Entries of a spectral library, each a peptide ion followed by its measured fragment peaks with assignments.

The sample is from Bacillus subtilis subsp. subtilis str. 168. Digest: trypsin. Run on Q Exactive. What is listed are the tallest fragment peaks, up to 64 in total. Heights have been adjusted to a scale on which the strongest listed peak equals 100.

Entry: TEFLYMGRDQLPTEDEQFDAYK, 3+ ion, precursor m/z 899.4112
[
Mz: 101.071 | rel: 4 | assignment: Imm-Q
Mz: 120.081 | rel: 27 | assignment: Imm-F
Mz: 129.102 | rel: 12 | assignment: y1-H2O
Mz: 130.087 | rel: 7 | assignment: y1-NH3
Mz: 136.076 | rel: 15 | assignment: Imm-Y
Mz: 140.071 | rel: 11
Mz: 147.113 | rel: 15 | assignment: y1
Mz: 168.066 | rel: 7
Mz: 171.113 | rel: 10 | assignment: internal PT-CO
Mz: 181.097 | rel: 4 | assignment: internal PT-H2O
Mz: 185.092 | rel: 6
Mz: 199.108 | rel: 9 | assignment: internal PT
Mz: 203.103 | rel: 51 | assignment: a2
Mz: 210.106 | rel: 8
Mz: 213.087 | rel: 3 | assignment: b2-H2O
Mz: 224.041 | rel: 3
Mz: 231.098 | rel: 100 | assignment: b2
Mz: 233.165 | rel: 13 | assignment: internal FL-CO
Mz: 244.092 | rel: 3 | assignment: internal DQ
Mz: 261.160 | rel: 9 | assignment: internal FL
Mz: 310.139 | rel: 3
Mz: 310.176 | rel: 14 | assignment: y2
Mz: 334.139 | rel: 3 | assignment: internal FDA
Mz: 360.154 | rel: 3 | assignment: b3-H2O
Mz: 378.166 | rel: 48 | assignment: b3
Mz: 381.214 | rel: 17 | assignment: y3
Mz: 424.222 | rel: 2 | assignment: internal FLY
Mz: 443.179 | rel: 6 | assignment: internal PTED
Mz: 457.215 | rel: 3 | assignment: internal GRDQ
Mz: 463.254 | rel: 3 | assignment: a4
Mz: 473.242 | rel: 3 | assignment: b4-H2O
Mz: 491.253 | rel: 8 | assignment: b4
Mz: 496.243 | rel: 9 | assignment: y4
Mz: 570.299 | rel: 4
Mz: 643.309 | rel: 9 | assignment: y5
Mz: 701.346 | rel: 4
Mz: 751.324 | rel: 7
Mz: 771.364 | rel: 5 | assignment: y6
Mz: 836.407 | rel: 5
Mz: 864.399 | rel: 14
Mz: 962.377 | rel: 7
Mz: 977.479 | rel: 6
Mz: 1011.476 | rel: 7
Mz: 1015.435 | rel: 14 | assignment: y8
Mz: 1096.554 | rel: 4
Mz: 1113.505 | rel: 4 | assignment: b9
Mz: 1124.558 | rel: 10
Mz: 1144.485 | rel: 11 | assignment: y9
Mz: 1160.047 | rel: 5
Mz: 1160.537 | rel: 9
Mz: 1161.024 | rel: 5
Mz: 1213.555 | rel: 3
Mz: 1224.549 | rel: 4
Mz: 1241.567 | rel: 14 | assignment: b10
Mz: 1245.529 | rel: 14 | assignment: y10
Mz: 1255.508 | rel: 4
Mz: 1326.651 | rel: 18 | assignment: a11
Mz: 1342.580 | rel: 73 | assignment: y11
Mz: 1354.645 | rel: 29 | assignment: b11
Mz: 1911.878 | rel: 14 | assignment: y16
Mz: 2042.913 | rel: 21 | assignment: y17
Mz: 2188.961 | rel: 3 | assignment: y18-NH3
Mz: 2205.977 | rel: 41 | assignment: y18
Mz: 2466.129 | rel: 25 | assignment: y20
]
Confidence: confident, 99%

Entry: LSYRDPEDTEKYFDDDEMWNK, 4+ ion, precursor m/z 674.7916
[
Mz: 102.056 | rel: 9 | assignment: Imm-E
Mz: 104.054 | rel: 8 | assignment: Imm-M
Mz: 110.072 | rel: 27
Mz: 120.081 | rel: 19 | assignment: Imm-F
Mz: 125.108 | rel: 4
Mz: 129.103 | rel: 100 | assignment: y1-H2O
Mz: 130.065 | rel: 6
Mz: 130.087 | rel: 11 | assignment: y1-NH3
Mz: 136.076 | rel: 35 | assignment: Imm-Y
Mz: 138.092 | rel: 4
Mz: 147.113 | rel: 18 | assignment: y1
Mz: 155.118 | rel: 3
Mz: 159.092 | rel: 32 | assignment: Imm-W
Mz: 173.128 | rel: 20 | assignment: a2
Mz: 175.120 | rel: 8
Mz: 197.129 | rel: 4
Mz: 201.124 | rel: 17 | assignment: b2
Mz: 214.155 | rel: 4
Mz: 224.043 | rel: 2
Mz: 226.119 | rel: 6
Mz: 231.061 | rel: 5 | assignment: internal DD
Mz: 233.132 | rel: 6
Mz: 239.114 | rel: 9
Mz: 240.135 | rel: 10
Mz: 244.130 | rel: 6 | assignment: y2-NH3
Mz: 244.165 | rel: 5
Mz: 261.156 | rel: 27 | assignment: y2
Mz: 283.143 | rel: 4
Mz: 284.106 | rel: 3
Mz: 301.129 | rel: 5 | assignment: internal WN
Mz: 304.162 | rel: 6
Mz: 304.834 | rel: 2
Mz: 359.194 | rel: 4 | assignment: internal TEK
Mz: 447.236 | rel: 22 | assignment: y3
Mz: 522.231 | rel: 7 | assignment: internal SYRD
Mz: 578.275 | rel: 14 | assignment: y4
Mz: 635.314 | rel: 12 | assignment: b5
Mz: 643.212 | rel: 4
Mz: 666.318 | rel: 3
Mz: 669.328 | rel: 4
Mz: 692.811 | rel: 3
Mz: 707.323 | rel: 4 | assignment: y5
Mz: 740.254 | rel: 3
Mz: 748.327 | rel: 6
Mz: 766.370 | rel: 2
Mz: 822.353 | rel: 3 | assignment: y6
Mz: 824.360 | rel: 2
Mz: 844.384 | rel: 6 | assignment: b7-NH3
Mz: 861.420 | rel: 4 | assignment: b7
Mz: 862.367 | rel: 4
Mz: 863.357 | rel: 9
Mz: 889.442 | rel: 2
Mz: 893.927 | rel: 3
Mz: 937.379 | rel: 5 | assignment: y7
Mz: 967.543 | rel: 4
Mz: 976.436 | rel: 4 | assignment: b8
Mz: 1052.388 | rel: 7 | assignment: y8
Mz: 1077.479 | rel: 3 | assignment: b9
Mz: 1093.435 | rel: 7
Mz: 1199.464 | rel: 9 | assignment: y9
Mz: 1201.457 | rel: 2
Mz: 1362.530 | rel: 4 | assignment: y10
Mz: 1784.865 | rel: 10
Mz: 2582.049 | rel: 13
]
Confidence: confident, 99%